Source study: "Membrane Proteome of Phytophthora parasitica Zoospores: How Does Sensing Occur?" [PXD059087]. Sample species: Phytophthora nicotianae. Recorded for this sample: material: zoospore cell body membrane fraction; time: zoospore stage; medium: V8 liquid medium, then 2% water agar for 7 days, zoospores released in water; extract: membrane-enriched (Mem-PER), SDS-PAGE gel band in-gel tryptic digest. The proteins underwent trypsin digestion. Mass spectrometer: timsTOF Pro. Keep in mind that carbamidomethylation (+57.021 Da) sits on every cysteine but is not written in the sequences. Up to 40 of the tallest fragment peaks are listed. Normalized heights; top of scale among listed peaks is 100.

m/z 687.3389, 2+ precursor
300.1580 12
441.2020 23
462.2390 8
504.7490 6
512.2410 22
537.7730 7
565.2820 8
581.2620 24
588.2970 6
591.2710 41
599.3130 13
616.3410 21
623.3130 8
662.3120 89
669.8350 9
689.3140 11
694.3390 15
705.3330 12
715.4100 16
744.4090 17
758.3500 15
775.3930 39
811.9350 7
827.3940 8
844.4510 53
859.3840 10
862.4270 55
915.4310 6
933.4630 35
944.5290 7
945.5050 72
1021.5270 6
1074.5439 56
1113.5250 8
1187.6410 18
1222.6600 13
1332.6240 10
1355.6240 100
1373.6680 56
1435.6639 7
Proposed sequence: Q(-nh3)SLEASLAETEGR (confidence 40%)
Measured neutral mass: 1372.663 Da
Interpreted peaks:
m/z 441.2020: b4
m/z 462.2390: y4
m/z 512.2410: b5
m/z 581.2620: b6-H2O
m/z 588.2970: y11++
m/z 591.2710: y5
m/z 623.3130: y12-NH3++
m/z 662.3120: y6
m/z 694.3390: b7-H2O
m/z 775.3930: y7
m/z 862.4270: y8
m/z 933.4630: y9